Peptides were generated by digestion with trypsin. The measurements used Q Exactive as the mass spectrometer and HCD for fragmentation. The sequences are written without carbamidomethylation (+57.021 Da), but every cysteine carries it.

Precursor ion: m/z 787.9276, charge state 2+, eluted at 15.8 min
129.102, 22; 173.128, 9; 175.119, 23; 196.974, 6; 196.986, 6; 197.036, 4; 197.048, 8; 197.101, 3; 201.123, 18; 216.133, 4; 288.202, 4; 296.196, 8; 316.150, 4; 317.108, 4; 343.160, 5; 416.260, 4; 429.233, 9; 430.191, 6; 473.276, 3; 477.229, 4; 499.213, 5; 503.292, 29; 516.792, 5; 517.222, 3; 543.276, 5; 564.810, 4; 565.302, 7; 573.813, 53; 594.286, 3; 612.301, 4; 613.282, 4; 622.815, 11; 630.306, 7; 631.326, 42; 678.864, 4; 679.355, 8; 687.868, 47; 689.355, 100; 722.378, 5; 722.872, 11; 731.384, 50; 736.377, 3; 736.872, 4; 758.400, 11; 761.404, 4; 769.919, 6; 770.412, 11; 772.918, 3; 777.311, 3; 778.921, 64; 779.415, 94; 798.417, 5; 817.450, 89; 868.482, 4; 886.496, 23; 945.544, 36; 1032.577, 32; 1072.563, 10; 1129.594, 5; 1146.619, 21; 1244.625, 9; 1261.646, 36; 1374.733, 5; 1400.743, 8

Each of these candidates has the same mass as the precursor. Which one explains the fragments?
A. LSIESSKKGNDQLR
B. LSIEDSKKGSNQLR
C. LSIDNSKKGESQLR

C. b and y ions matched in the spectrum: 10 for A, 10 for B and 25 for C.

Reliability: 0.99
Explained peaks:
- 689.355: y6
- 779.415: precursor-NH3²⁺
- 817.450: y7
- 778.921: precursor-H2O²⁺
- 573.813: y10²⁺
- 731.384: y13²⁺
- 687.868: y12²⁺
- 631.326: y11²⁺
- 1261.646: y11
- 945.544: y8
- 1032.577: y9
- 503.292: y4
- 886.496: b8
- 175.119: y1
- 1146.619: y10
- 201.123: b2
- 722.872: y13-NH3²⁺
- 758.400: b7
- 622.815: y11-NH3²⁺
- 1072.563: b10
- 173.128: a2
- 429.233: b4
- 1244.625: y11-NH3
- 1400.743: b13
- 296.196: b3-H2O
- 679.355: y12-NH3²⁺
- 565.302: y10-NH3²⁺
- 630.306: b6
- 430.191: internal SIDN
- 1374.733: y12
- 1129.594: y10-NH3
- 722.378: y13-H2O²⁺
- 343.160: internal IDN
- 516.792: y9²⁺
- 543.276: b5
- 564.810: y10-H2O²⁺
- 216.133: internal SK
- 316.150: internal SID
- 613.282: b6-NH3
- 288.202: y2
- 678.864: y12-H2O²⁺
- 868.482: b8-H2O
- 416.260: y3
- 612.301: b6-H2O
- 317.108: internal DNS
- 473.276: y8²⁺